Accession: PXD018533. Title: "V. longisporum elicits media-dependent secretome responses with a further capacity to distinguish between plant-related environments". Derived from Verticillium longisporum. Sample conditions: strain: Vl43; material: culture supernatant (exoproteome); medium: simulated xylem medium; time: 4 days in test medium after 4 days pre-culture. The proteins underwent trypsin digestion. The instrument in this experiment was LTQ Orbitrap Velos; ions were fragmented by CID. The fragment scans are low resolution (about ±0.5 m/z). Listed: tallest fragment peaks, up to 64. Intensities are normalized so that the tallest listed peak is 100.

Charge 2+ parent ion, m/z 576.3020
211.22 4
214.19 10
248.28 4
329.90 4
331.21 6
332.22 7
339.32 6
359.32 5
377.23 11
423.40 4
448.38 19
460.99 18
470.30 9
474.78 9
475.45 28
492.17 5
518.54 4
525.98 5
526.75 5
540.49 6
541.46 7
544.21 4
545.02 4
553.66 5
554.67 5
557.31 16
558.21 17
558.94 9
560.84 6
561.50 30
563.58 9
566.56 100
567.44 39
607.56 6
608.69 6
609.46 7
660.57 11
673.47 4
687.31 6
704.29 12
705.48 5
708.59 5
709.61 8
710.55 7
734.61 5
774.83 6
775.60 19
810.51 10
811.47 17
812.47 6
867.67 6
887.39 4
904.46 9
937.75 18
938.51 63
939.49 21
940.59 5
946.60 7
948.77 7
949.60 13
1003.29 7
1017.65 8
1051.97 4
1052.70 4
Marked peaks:
214.19	b2
248.28	y2
377.23	y3 or b3
448.38	y4
460.99	y8-18^2
475.45	b4-17
492.17	b4
561.50	y5
660.57	y6
687.31	b6-17
704.29	b6
705.48	b6 iso1
775.60	y7 or b7
887.39	b8-17
904.46	b8
938.51	y8
939.49	y8 iso1
1052.70	y9
Sequence: VNYN(deam)VIAETK
Certainty: 90%
Other contenders: VN(deam)YNVIAETK (5%)
Same sequence; the site is what is uncertain.
Modified residues: deamidation on N4; Formula: C51H82N12O18; Monoisotopic mass: 1150.5870 Da; Precursor mass error: +2.1 ppm; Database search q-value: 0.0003; Observed mass: 1150.589 Da